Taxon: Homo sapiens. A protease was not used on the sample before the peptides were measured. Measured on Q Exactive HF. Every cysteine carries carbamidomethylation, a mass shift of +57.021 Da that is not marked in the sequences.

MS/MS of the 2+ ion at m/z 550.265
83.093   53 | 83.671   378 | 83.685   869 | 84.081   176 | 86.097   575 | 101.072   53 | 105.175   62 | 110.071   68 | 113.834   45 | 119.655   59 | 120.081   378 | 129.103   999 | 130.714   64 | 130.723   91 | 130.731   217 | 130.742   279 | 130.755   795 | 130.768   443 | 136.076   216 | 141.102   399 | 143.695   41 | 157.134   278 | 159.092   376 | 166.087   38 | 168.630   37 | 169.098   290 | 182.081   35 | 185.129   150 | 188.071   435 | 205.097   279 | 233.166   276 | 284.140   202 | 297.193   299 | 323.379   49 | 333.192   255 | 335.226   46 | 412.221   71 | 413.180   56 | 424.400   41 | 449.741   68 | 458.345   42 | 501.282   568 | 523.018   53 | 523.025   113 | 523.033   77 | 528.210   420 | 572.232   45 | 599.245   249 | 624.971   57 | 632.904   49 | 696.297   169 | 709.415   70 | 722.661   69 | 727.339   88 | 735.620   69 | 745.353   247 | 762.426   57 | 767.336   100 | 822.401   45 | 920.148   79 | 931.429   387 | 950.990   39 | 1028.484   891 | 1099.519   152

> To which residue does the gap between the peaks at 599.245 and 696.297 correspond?
The observed gap, 97.052, agrees with the residue mass of proline (P), 97.053.

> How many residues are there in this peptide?
Residue count: 9.

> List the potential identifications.
  APWEDPAKW, 0.99

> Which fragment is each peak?
205.097: y1 | 333.192: y2 | 501.282: y4 | 745.353: y6 | 931.429: y7 | 1028.484: y8 | 169.098: b2 | 599.245: b5 | 696.297: b6 | 767.336: b7 | 727.339: y6-H2O | 141.102: a2 | 1099.519: parent | 297.193: PAK internal | 412.221: DPAK internal | 413.180: PWE internal | 528.210: PWED internal | 84.081: immonium K-NH3 | 159.092: immonium W

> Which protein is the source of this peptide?
Neuron navigator 2 (NAV2, Q8IVL1), residues 2385 to 2393.